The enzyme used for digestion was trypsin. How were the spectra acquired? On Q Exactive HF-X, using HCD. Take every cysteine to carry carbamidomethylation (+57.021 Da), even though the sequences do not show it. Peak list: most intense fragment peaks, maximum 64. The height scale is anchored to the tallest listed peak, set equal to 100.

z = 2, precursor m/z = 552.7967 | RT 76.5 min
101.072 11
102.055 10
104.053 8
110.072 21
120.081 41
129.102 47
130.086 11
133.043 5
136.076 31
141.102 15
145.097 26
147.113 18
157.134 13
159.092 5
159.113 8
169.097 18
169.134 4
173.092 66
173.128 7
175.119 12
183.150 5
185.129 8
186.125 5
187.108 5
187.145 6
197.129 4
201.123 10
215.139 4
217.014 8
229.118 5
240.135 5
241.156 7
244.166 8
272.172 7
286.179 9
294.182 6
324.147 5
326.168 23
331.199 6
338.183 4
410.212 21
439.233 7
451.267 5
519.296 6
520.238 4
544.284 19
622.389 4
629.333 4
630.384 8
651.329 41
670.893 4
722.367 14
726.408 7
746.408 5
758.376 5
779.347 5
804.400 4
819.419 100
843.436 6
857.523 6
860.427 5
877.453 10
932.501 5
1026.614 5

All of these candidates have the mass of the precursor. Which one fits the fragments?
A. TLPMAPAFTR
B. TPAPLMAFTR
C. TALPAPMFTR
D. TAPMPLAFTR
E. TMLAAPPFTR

C, sequence TALPAPMFTR.

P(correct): 0.99
Labelled peaks: 819.419 is y(7), 173.092 is b(2), 651.329 is y(5), 120.081 is Imm-F, 145.097 is a(2), 326.168 is y(5)^2, 410.212 is y(7)^2, 544.284 is precursor-NH3^2, 169.097 is int(PA), 141.102 is int(PA-CO), 722.367 is y(6), 157.134 is int(AL-CO), 175.119 is y(1), 286.179 is b(3), 104.053 is Imm-M, 185.129 is int(AL), 932.501 is y(8)